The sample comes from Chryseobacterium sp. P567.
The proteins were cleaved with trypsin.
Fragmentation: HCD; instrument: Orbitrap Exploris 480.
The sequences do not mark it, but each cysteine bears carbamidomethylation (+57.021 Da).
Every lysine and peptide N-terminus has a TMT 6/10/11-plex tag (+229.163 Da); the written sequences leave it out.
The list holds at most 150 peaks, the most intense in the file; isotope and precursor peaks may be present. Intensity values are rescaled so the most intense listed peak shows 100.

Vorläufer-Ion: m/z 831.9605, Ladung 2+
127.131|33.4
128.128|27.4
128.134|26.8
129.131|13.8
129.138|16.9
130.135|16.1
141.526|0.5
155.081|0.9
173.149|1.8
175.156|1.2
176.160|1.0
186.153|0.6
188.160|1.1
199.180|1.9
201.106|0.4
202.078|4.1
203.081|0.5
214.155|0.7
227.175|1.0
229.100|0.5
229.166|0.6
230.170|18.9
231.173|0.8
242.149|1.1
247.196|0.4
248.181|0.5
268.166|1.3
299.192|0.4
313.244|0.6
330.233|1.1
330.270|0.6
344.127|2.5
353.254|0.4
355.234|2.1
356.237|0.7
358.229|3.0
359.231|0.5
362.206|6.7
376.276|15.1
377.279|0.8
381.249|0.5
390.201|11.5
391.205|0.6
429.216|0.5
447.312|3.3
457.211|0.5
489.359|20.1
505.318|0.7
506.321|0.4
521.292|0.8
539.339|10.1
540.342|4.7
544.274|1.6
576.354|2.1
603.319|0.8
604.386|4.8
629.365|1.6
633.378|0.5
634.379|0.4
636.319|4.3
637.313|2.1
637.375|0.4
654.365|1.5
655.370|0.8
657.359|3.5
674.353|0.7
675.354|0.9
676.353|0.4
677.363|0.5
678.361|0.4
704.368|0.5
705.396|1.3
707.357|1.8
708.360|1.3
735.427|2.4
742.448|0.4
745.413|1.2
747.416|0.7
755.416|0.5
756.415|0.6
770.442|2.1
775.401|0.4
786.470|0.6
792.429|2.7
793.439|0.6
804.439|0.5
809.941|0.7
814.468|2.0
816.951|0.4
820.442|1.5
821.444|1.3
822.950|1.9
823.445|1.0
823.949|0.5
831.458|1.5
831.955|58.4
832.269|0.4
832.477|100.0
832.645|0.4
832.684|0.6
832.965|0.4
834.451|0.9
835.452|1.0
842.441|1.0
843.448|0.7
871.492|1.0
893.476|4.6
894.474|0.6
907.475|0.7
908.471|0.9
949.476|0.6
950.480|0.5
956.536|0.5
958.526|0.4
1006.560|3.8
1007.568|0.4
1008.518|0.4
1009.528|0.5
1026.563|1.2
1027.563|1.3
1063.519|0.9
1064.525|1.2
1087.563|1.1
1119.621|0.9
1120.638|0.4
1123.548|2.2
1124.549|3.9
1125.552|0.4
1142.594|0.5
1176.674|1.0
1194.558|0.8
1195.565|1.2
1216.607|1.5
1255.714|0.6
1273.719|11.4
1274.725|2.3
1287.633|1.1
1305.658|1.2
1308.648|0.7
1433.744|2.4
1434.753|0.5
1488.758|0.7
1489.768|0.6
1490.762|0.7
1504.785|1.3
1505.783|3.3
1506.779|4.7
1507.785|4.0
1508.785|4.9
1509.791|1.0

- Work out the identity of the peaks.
  376.276 = y1 +K; 447.312 = y2 +A; 576.354 = y3 +E; 705.396 = y4 +E; 792.429 = y5 +S; 893.476 = y6 +T; 1006.560 = y7 +I; 1176.674 = y9 +GI; 1273.719 = y10 +P; 390.201 = b1 +C; 544.274 = b3 +PG; 657.359 = b4 +I; 770.442 = b5 +I; 871.492 = b6 +T; 958.526 = b7 +S; 1087.563 = b8 +E; 1216.607 = b9 +E; 1287.633 = b10 +A; 775.401 = y5-NH3; 1255.714 = y10-H2O; 362.206 = a1; 629.365 = a4; 742.448 = a5; 822.950 = precursor-H2O++; 831.955 = precursor++; 268.166 = internal PGI; 381.249 = internal PGII; 230.170 = tag ion; 127.131 = reporter ion; 128.128 = reporter ion; 128.134 = reporter ion; 129.131 = reporter ion; 129.138 = reporter ion; 130.135 = reporter ion; 231.173 = tag ion M+1; 377.279 = y1 M+1; 391.205 = b1 M+1; 793.439 = y5 M+1; 823.445 = precursor-H2O++ M+1; 823.949 = precursor-H2O++ M+2; 894.474 = y6 M+1; 1007.568 = y7 M+1; 1274.725 = y10 M+1

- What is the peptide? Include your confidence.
  CPGIITSEEAK
Match confidence: 99%